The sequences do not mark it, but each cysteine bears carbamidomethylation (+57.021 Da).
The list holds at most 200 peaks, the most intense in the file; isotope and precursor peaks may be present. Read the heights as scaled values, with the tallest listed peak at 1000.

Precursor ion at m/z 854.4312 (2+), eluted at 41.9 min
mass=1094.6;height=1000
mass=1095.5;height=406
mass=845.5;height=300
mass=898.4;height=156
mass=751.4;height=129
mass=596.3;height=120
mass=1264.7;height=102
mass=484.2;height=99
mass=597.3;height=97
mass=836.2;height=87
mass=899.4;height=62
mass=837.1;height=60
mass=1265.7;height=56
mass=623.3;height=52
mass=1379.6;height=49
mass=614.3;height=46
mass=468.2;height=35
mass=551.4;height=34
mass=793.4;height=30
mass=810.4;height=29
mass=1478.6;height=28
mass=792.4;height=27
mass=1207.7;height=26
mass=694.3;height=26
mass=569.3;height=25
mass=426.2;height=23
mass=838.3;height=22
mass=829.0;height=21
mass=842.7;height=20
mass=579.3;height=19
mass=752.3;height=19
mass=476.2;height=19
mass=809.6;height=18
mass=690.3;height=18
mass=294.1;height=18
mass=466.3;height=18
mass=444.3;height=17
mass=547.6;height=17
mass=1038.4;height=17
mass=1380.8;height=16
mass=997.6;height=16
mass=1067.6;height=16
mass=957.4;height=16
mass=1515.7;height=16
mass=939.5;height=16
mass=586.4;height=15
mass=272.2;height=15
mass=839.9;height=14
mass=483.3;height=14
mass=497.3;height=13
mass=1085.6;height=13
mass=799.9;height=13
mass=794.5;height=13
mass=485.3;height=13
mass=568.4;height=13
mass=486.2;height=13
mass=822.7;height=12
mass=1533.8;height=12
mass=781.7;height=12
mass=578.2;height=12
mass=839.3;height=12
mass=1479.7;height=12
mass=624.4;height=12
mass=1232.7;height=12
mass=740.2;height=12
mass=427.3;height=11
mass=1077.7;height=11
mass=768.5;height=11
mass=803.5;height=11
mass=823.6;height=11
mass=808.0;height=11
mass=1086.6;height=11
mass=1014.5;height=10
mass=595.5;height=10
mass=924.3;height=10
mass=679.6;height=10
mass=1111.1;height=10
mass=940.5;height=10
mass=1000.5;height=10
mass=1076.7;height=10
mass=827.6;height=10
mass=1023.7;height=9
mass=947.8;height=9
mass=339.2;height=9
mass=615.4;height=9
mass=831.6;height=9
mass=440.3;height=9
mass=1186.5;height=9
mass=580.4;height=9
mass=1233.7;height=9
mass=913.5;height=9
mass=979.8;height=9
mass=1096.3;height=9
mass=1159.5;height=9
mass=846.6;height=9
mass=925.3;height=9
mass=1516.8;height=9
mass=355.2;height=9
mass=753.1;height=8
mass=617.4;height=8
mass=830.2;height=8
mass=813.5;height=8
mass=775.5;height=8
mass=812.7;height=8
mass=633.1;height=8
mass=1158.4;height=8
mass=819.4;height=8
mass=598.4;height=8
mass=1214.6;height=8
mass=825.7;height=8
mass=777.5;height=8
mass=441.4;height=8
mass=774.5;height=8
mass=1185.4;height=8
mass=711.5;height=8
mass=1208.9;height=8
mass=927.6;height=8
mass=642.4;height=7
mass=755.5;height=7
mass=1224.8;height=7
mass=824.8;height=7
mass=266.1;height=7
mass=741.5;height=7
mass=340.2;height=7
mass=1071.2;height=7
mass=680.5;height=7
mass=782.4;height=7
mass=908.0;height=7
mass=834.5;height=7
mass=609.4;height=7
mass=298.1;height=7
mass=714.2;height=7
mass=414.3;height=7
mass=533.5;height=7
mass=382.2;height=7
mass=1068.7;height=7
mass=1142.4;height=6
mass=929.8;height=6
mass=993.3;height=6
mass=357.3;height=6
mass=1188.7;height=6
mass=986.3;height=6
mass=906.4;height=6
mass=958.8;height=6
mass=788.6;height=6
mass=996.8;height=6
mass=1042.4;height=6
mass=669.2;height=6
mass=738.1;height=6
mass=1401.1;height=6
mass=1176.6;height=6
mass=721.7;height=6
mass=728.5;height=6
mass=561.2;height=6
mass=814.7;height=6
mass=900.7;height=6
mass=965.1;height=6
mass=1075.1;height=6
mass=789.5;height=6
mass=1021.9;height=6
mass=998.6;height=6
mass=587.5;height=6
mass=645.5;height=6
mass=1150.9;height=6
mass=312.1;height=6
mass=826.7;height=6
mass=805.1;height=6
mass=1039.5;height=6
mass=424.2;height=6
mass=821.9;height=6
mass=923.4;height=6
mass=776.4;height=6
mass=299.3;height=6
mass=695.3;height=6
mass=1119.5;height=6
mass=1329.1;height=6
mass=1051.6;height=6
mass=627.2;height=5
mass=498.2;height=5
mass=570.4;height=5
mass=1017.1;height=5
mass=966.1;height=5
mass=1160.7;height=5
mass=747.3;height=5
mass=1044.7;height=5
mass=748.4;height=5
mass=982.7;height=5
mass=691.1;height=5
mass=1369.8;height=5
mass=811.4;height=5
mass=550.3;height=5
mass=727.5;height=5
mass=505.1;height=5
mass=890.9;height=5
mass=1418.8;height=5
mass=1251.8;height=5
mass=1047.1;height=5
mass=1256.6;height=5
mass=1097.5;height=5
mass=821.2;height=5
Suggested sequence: QTVDGLPVFGAFWDR (prob. 0.99)
Modifications: none
Theoretical neutral mass: 1706.8417 Da
Precursor mass error: +3.6 ppm
Cleavages seen: 9 of 14
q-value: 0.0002
Precursor neutral mass: 1706.848 Da
Fragment ions: 623.3 [y4], 694.3 [y5 +A], 751.4 [y6 +G], 898.4 [y7 +F], 1094.6 [y9 +PV], 1207.7 [y10 +L], 1264.7 [y11 +G], 1379.6 [y12 +D], 1478.6 [y13 +V], 614.3 [b6], 810.4 [b8 +PV], 426.2 [b4-H2O], 484.2 [b5-NH3], 596.3 [b6-H2O], 792.4 [b8-H2O], 793.4 [b8-NH3], 845.5 [prec-H2O^2], 485.3 [b5-NH3 isotope], 615.4 [b6 isotope], 624.4 [y4 isotope], 695.3 [y5 isotope], 752.3 [y6 isotope], 794.5 [b8-NH3 isotope], 811.4 [b8 isotope], 899.4 [y7 isotope], 1095.5 [y9 isotope], 1208.9 [y10 isotope], 1265.7 [y11 isotope], 1380.8 [y12 isotope], 1479.7 [y13 isotope]

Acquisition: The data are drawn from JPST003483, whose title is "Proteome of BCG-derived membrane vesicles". Sample: Mycobacterium tuberculosis variant bovis BCG. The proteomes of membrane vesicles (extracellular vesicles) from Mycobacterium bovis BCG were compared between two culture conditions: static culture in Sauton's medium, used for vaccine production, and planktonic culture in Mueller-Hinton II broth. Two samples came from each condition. Cleavage enzyme: trypsin. Spectra from LTQ Orbitrap Velos Pro. Low-resolution MS/MS; allow 0.5 m/z on fragment masses.